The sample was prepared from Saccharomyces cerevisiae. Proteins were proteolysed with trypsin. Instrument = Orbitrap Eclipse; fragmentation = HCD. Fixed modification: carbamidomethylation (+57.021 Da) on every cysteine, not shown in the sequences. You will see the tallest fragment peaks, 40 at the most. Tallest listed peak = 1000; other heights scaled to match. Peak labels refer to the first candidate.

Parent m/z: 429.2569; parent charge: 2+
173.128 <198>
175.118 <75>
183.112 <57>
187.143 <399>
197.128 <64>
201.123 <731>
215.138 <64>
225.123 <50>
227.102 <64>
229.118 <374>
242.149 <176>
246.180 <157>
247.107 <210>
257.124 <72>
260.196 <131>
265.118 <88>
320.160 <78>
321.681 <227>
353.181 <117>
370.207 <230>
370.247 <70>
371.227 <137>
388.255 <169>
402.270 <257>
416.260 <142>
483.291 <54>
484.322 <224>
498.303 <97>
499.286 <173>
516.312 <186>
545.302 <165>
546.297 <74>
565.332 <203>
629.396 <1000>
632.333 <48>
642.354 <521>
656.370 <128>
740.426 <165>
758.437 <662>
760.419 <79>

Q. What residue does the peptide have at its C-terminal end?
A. Lysine, i.e. K.

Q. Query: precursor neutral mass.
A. Multiplying (m/z − 1.00728) by 2 gives a neutral mass of 856.499 Da.

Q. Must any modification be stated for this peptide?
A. No modification to report.

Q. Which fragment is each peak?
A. 201.123 (a2), 229.118 (b2), 242.149 (internal-LQ), 257.124 (internal-QQ), 260.196 (y2), 370.207 (internal-LQQ), 371.227 (y3-NH3), 388.255 (y3), 483.291 (internal-LQQL), 498.303 (y4-H2O), 499.286 (y4-NH3), 516.312 (y4), 629.396 (y5), 740.426 (y6-H2O), 758.437 (y6)

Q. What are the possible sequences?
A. VELQQLK - very high, 99%

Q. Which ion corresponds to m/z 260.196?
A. The peak at m/z 260.196 is y2: the last 2 residues (LK), charge 1+.

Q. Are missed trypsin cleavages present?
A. No, none.

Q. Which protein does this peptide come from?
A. Bromodomain-containing factor 1 (BDF1, P35817), residues 473 to 479; number of other genes with the same peptide: 1.